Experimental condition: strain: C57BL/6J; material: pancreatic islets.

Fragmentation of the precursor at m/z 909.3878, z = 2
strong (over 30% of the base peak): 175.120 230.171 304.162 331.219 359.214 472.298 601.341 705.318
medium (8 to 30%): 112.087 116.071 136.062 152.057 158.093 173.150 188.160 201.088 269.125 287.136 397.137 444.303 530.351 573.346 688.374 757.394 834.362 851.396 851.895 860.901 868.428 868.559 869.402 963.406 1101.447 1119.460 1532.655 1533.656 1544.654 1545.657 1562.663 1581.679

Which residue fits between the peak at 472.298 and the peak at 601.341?
Subtraction gives 129.043, which matches the residue mass of glutamate (E) (129.043).

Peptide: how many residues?
Residues: 14.

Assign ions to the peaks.
- y1, 175.120
- y2, 304.162
- y7, 705.318
- y8, 834.362
- y9, 963.406
- b1, 359.214
- b2, 472.298
- b3, 601.341
- b4, 688.374
- y1-17, 158.093
- y2-17, 287.136
- y11-98, 1119.460
- b5-98, 757.394
- a1, 331.219
- a2, 444.303
- a3, 573.346
- internal AE, 201.088
- immonium R-17, 112.087
- intact tag, 230.171

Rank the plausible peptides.
[TMT6plex]-ELESS[Phospho]EEGGSAEER (95%)